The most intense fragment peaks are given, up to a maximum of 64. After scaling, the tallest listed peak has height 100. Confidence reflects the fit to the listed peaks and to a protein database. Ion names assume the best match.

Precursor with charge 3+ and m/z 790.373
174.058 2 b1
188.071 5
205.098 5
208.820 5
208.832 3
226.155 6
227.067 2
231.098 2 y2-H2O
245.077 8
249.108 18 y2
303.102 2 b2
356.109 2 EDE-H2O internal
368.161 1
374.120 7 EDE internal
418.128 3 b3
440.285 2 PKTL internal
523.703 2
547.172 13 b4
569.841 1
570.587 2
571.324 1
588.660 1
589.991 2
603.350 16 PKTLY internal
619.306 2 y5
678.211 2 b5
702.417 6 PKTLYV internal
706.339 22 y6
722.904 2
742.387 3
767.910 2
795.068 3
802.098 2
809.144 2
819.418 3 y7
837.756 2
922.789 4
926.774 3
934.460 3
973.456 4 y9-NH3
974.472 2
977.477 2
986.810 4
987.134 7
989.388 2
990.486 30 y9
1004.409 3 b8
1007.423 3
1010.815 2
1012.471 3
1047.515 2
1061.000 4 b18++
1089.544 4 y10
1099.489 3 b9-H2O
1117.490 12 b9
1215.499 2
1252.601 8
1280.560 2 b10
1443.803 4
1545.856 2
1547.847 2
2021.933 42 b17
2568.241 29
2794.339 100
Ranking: {"[+42.0106]-MEDEMPKTLYVGNLSRDVTE": "very high, 99%"}
Bonds covered: 14 of 19
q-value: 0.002
Protein match: Cytotoxic granule associated RNA binding protein TIA1 (TIA1, P31483)
Residues: 1-20
Measured neutral mass: 2368.097 Da

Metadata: The sample was prepared from Homo sapiens. Sample details: material: ovarian tumor tissue; clinical group: high-grade serous ovarian carcinoma; extract: MHC class I immunoprecipitated peptides (W6/32). Digestion: none; peptides measured without protease treatment. The spectra were recorded on Q Exactive HF.